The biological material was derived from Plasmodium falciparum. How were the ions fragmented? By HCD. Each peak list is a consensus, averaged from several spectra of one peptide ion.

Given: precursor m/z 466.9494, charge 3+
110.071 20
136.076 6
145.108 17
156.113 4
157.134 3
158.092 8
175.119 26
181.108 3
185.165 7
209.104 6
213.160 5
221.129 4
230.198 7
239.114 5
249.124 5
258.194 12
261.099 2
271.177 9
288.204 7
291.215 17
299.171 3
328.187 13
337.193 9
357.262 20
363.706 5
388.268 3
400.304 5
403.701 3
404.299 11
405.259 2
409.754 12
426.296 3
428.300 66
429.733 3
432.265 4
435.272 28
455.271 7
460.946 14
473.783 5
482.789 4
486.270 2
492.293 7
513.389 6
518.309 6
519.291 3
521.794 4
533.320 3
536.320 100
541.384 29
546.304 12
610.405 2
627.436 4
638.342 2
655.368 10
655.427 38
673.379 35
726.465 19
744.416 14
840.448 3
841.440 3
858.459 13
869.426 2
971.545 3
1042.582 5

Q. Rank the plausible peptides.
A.
* [iTRAQ4plex]-IVALNAHTFLR | 0.99

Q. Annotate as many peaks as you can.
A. y4 (536.320); b3 (428.300); b5 (655.427); y5 (673.379); b4 (541.384); y3 (435.272); y1 (175.119); imm H (110.071); b2 (357.262); b6 (726.465); tag ion (145.108); precursor-H2O³⁺ (460.946); y6 (744.416); y5-H2O²⁺ (328.187); y7 (858.459); b1 (258.194); y5-H2O (655.368); y5²⁺ (337.193); y2-NH3 (271.177); y1-NH3 (158.092); a1 (230.198); y2 (288.204); y4-H2O (518.309); int. AH (209.104); a4 (513.389); y9 (1042.582); b8-H2O²⁺ (473.783); int. TF (249.124); a3 (400.304); y6-H2O²⁺ (363.706); int. HT (239.114); y9²⁺ (521.794); b8²⁺ (482.789); int. TF-CO (221.129); b7²⁺ (432.265); a5 (627.436); y8 (971.545); y7-NH3 (841.440); y4-NH3 (519.291); int. ALN (299.171); int. AH-CO (181.108); y7²⁺ (429.733); y7-H2O (840.448); y8²⁺ (486.270)

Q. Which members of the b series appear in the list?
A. b1, b2, b3, b4, b5, b6, b7 and b8.

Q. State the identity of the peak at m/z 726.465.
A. For m/z 726.465, the assignment is b6: the first 6 residues (IVALNA), charge 1+.